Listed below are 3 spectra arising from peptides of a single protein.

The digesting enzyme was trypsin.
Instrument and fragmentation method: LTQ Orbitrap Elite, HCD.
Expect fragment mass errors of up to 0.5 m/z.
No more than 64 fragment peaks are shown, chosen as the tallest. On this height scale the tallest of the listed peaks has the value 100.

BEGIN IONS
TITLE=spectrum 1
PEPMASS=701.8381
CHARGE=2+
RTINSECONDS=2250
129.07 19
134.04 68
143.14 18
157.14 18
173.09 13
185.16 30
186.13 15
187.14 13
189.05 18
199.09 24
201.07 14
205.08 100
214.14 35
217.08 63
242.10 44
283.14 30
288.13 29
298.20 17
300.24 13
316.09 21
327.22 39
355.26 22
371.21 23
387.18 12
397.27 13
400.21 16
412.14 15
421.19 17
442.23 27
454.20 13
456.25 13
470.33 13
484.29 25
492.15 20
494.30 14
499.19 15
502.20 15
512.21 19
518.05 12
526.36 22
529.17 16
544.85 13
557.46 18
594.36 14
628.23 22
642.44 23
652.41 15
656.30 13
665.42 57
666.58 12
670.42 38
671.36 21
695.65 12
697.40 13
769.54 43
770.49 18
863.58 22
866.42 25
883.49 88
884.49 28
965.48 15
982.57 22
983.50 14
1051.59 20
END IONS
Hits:
1) LAGIEDAVNVSEAD (firm)
Marked peaks:
| m/z | ion |
|---|---|
| 134.04 | y1 |
| 157.14 | a2 |
| 185.16 | b2 |
| 205.08 | y2 |
| 214.14 | a3 |
| 242.10 | b3 |
| 316.09 | y3-H2O |
| 327.22 | a4 |
| 355.26 | b4 |
| 421.19 | y4 |
| 456.25 | a5 |
| 484.29 | b5 |
| 502.20 | y5-H2O |
| 652.41 | b7-H2O |
| 670.42 | b7 |
| 671.36 | b7 13C |
| 769.54 | b8 |
| 770.49 | b8 13C |
| 866.42 | b9-NH3 |
| 883.49 | b9 |
| 884.49 | b9 13C |
| 965.48 | b10-NH3 |
| 982.57 | b10 |
| 983.50 | b10 13C |
| 1051.59 | b11-H2O |

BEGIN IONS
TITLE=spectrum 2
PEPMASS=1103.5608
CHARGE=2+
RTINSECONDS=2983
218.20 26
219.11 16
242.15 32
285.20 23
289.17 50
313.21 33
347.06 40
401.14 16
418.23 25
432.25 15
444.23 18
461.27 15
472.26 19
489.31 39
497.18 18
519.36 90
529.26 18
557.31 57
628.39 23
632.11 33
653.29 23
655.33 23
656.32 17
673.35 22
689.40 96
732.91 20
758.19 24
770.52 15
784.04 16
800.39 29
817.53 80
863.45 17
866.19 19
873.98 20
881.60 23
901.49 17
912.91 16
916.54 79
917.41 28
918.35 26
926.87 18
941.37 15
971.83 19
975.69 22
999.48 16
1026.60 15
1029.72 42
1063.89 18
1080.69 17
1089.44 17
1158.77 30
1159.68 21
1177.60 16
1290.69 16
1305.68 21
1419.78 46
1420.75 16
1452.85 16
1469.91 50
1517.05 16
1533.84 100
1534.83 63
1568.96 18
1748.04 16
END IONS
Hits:
1) AIGAFNVNNM[+15.9949]EIVQGITEAAK (firm)
Marked peaks:
| m/z | ion |
|---|---|
| 218.20 | y2 |
| 242.15 | b3 |
| 285.20 | a4 |
| 289.17 | y3 |
| 313.21 | b4 |
| 401.14 | y4-NH3 |
| 418.23 | y4 |
| 432.25 | a5 |
| 519.36 | y5 |
| 557.31 | b6-NH3 |
| 653.29 | y12++ |
| 655.33 | b7-H2O |
| 673.35 | b7 |
| 689.40 | y7 |
| 770.52 | b8-NH3 |
| 800.39 | y8-NH3 |
| 817.53 | y8 |
| 873.98 | y16++ |
| 901.49 | b9 |
| 916.54 | y9 |
| 917.41 | y9 13C |
| 1029.72 | y10 |
| 1158.77 | y11 |
| 1159.68 | y11 13C |
| 1177.60 | b11 |
| 1290.69 | b12 |
| 1305.68 | y12 |
| 1419.78 | y13 |
| 1420.75 | y13 13C |
| 1533.84 | y14 |
| 1534.83 | y14 13C |

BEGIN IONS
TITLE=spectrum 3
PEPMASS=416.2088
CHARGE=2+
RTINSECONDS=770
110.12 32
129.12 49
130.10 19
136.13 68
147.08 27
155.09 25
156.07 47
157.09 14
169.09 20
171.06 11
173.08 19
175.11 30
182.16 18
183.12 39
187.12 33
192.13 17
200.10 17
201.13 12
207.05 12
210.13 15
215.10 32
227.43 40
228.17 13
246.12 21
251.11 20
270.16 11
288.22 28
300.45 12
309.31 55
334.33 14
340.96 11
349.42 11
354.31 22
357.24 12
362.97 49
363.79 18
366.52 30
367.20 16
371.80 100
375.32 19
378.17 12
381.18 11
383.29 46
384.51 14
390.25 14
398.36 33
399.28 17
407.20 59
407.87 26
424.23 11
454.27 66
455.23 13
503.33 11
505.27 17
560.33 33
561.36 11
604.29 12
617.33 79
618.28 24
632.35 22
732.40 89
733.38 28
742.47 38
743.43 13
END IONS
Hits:
1) VDYAHAR (firm)
Marked peaks:
| m/z | ion |
|---|---|
| 110.12 | Imm-H |
| 136.13 | Imm-Y |
| 175.11 | y1 |
| 187.12 | a2 |
| 215.10 | b2 |
| 228.17 | y2-H2O |
| 246.12 | y2 |
| 309.31 | y5++ |
| 378.17 | b3 |
| 383.29 | y3 |
| 407.20 | parent-H2O++ |
| 454.27 | y4 |
| 455.23 | y4 13C |
| 617.33 | y5 |
| 618.28 | y5 13C |
| 732.40 | y6 |
| 733.38 | y6 13C |

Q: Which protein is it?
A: Fructose-bisphosphate aldolase (Ccel_2222, B8I4R0, Ruminiclostridium cellulolyticum).

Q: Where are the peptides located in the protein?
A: AIGAFNVNNMEIVQGITEAAK (19-39), VDYAHAR (121-127), LAGIEDAVNVSEAD (138-151).

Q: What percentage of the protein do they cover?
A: Coverage 14% (42/311 residues).